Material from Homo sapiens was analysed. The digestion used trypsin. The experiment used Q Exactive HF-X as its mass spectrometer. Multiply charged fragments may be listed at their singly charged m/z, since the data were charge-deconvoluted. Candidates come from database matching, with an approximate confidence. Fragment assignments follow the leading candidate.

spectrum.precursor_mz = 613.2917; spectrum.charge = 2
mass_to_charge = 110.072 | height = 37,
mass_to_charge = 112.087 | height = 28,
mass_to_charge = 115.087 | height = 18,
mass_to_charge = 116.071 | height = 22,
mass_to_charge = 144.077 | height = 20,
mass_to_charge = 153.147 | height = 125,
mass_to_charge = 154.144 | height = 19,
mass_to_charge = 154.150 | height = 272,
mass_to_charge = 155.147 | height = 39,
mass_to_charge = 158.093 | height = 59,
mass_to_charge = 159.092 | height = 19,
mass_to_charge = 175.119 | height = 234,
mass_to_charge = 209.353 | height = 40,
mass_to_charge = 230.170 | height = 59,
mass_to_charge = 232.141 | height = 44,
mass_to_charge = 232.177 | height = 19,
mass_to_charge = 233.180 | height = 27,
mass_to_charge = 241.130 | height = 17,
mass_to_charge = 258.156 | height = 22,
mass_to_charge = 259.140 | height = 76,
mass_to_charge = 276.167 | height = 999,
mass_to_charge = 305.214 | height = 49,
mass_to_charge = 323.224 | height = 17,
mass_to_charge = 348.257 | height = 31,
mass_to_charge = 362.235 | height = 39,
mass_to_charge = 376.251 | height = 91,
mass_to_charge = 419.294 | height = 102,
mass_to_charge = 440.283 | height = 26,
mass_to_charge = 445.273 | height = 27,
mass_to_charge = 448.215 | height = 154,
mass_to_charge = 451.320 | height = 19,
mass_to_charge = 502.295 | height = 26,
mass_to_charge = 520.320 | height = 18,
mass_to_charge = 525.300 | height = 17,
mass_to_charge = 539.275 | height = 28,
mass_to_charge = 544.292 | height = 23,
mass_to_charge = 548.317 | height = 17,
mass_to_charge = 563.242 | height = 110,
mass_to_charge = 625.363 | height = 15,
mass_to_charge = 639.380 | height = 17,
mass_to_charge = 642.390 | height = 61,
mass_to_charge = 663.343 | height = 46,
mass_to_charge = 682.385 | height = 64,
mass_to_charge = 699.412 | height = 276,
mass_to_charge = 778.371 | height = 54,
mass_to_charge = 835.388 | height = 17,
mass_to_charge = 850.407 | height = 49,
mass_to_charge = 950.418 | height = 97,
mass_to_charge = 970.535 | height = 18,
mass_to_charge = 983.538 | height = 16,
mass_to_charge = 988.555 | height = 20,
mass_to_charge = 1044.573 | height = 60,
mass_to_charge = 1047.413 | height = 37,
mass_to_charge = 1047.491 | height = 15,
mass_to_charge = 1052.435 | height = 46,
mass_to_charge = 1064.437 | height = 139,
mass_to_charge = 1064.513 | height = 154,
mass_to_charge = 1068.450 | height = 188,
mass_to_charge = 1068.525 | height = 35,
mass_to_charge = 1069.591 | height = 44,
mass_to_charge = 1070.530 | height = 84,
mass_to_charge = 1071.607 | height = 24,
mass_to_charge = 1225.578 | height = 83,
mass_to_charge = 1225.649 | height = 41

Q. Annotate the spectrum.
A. 175.119 (y1); 276.167 (y2); 448.215 (y4); 563.242 (y5); 362.235 (b1); 548.317 (b2); 663.343 (b3); 778.371 (b4); 835.388 (b5); 950.418 (b6); 158.093 (y1-NH3); 258.156 (y2-H2O); 259.140 (y2-NH3); 520.320 (a2); 1225.578 (prec); 112.087 (immonium R-NH3); 159.092 (immonium W); 305.214 (whole tag)

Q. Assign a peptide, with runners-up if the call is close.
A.
1. (tmtpro)-GWDDGDTR, confident

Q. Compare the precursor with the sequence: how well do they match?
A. From the calculated m/z, 613.2921, an error of -0.6 ppm follows.

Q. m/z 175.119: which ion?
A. m/z 175.119 is labelled y1, which refers to the last residue (R), charge 1+.

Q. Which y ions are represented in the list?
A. y1, y2, y4 and y5.